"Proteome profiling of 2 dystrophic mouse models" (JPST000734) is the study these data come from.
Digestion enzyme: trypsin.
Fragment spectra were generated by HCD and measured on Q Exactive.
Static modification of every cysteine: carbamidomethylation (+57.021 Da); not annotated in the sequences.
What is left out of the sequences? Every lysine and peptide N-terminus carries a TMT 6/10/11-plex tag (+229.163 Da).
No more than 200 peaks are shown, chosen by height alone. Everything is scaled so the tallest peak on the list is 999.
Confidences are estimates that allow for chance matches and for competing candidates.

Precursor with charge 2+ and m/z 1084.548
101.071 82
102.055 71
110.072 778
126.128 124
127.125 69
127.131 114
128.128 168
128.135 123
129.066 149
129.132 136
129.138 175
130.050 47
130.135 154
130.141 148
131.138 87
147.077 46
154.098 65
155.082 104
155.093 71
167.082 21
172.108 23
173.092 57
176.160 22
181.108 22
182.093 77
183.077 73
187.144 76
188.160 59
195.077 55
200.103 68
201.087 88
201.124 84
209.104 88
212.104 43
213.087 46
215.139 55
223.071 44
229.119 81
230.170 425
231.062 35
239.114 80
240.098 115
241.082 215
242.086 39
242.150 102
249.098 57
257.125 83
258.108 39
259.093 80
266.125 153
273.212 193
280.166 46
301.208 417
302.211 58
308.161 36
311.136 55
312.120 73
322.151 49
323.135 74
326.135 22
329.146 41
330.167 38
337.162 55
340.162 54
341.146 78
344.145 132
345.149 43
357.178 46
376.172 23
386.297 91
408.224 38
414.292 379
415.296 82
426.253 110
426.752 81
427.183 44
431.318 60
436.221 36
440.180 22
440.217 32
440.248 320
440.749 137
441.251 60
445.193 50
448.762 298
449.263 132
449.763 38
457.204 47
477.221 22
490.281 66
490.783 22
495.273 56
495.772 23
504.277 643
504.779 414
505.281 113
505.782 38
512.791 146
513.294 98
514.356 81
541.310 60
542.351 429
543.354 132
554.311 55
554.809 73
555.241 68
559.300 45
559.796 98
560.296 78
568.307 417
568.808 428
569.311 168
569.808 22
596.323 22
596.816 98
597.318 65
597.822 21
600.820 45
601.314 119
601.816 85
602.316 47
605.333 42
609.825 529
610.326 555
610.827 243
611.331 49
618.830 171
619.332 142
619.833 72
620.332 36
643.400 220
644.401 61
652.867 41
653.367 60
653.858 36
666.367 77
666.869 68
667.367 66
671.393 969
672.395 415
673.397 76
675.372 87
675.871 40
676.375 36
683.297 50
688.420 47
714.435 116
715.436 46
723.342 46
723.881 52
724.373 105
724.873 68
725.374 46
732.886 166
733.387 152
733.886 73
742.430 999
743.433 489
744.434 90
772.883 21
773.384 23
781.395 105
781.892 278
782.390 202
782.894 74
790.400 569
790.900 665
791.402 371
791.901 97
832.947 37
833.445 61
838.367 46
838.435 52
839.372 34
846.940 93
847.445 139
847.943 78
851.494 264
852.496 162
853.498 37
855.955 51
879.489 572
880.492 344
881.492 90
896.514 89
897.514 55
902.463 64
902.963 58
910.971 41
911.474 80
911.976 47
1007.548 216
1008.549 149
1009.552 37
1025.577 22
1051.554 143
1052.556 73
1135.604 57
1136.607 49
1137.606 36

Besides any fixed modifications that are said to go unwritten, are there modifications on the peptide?
No modifications to list.

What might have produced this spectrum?
ALQEAHQQTLDDLQAEE
Assignment confidence: 0.90

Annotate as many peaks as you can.
742.430 b5, 671.393 b4, 110.072 Imm-H, 790.900 b12^2 M+1, 879.489 b6, 790.400 b12^2, 610.326 b9-18^2 M+1, 609.825 b9-18^2, 743.433 b5 M+1, 542.351 b3, 568.808 b8^2 M+1, 230.170 tag ion, 301.208 b1, 568.307 b8^2, 672.395 b4 M+1, 414.292 b2, 791.402 b12^2 M+2, 880.492 b6 M+1, 781.892 b12-17^2, 851.494 a6, 610.827 b9-18^2 M+2, 643.400 a4, 1007.548 b7, 782.390 b12-17^2 M+1, 273.212 a1, 129.138 reporter ion, 618.830 b9^2, 128.128 reporter ion, 569.311 b8^2 M+2, 732.886 b11^2, 852.496 a6 M+1, 130.135 reporter ion, 266.125 int(HQ), 733.387 b11^2 M+1, 1008.549 b7 M+1, 130.141 reporter ion, 619.332 b9^2 M+1, 847.445 b13^2 M+1, 129.132 reporter ion, 543.354 b3 M+1, 344.145 int(LDD), 126.128 reporter ion, 128.135 reporter ion, 714.435 a5, 240.098 int(QE-18), 127.131 reporter ion, 781.395 b12-18^2, 724.373 b11-17^2, 242.150 int(LQ), 559.796 b8-17^2, 791.901 b12^2 M+3, 846.940 b13^2, 386.297 a2, 744.434 b5 M+2, 881.492 b6 M+2, 209.104 int(AH), 201.087 int(EA), 131.138 reporter ion, 675.372 b10^2, 201.124 int(LD-28), 257.125 int(QQ), 415.296 b2 M+1, 101.071 Imm-Q, 229.119 int(LD), 514.356 a3, 259.093 y2-18, 911.474 b14^2 M+1, 560.296 b8-17^2 M+1, 847.943 b13^2 M+2, 666.367 b10-18^2, 187.144 int(TL-28), 673.397 b4 M+2, 782.894 b12-17^2 M+2, 183.077 int(EA-18), 733.886 b11^2 M+2, 619.833 b9^2 M+2, 102.055 Imm-E, 127.125 reporter ion, 200.103 int(QA), 666.869 b10-18^2 M+1, 724.873 b11-17^2 M+1, 667.367 b10-18^2 M+2, 902.463 b14-17^2, 644.401 a4 M+1, 302.211 b1 M+1, 902.963 b14-17^2 M+1, 173.092 int(EA-28), 1135.604 b8, 215.139 int(TL), 337.162 int(AHQ), 311.136 int(QEA-18), 838.435 b13-17^2, 723.881 b11-18^2, 445.193 int(TLDD), 611.331 b9-18^2 M+3, 1136.607 b8 M+1, 130.050 y1-18, 911.976 b14^2 M+2, 715.436 a5 M+1, 357.178 int(DLQ), 725.374 b11-17^2 M+2, 559.300 b8-18^2, 345.149 int(LDD) M+1, 329.146 int(QEA), 910.971 b14^2, 675.871 b10^2 M+1, 258.108 int(QE), 330.167 int(TLD), 853.498 a6 M+2, 1009.552 b7 M+2, 620.332 b9^2 M+3, 676.375 b10^2 M+2, 1137.606 b8 M+2, 231.062 int(DD), 172.108 int(QA-28), 569.808 b8^2 M+3, 181.108 int(AH-28)

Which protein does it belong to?
Myosin-2 (Myh2, G3UW82), residues 1005 to 1021; number of other genes with the same peptide: 4.

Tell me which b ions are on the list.
b1, b2, b3, b4, b5, b6, b7, b8, b9, b10, b11, b12, b13 and b14.

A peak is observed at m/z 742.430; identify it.
The ion observed at m/z 742.430 is b5. It represents the first 5 residues (ALQEA), charge 1+.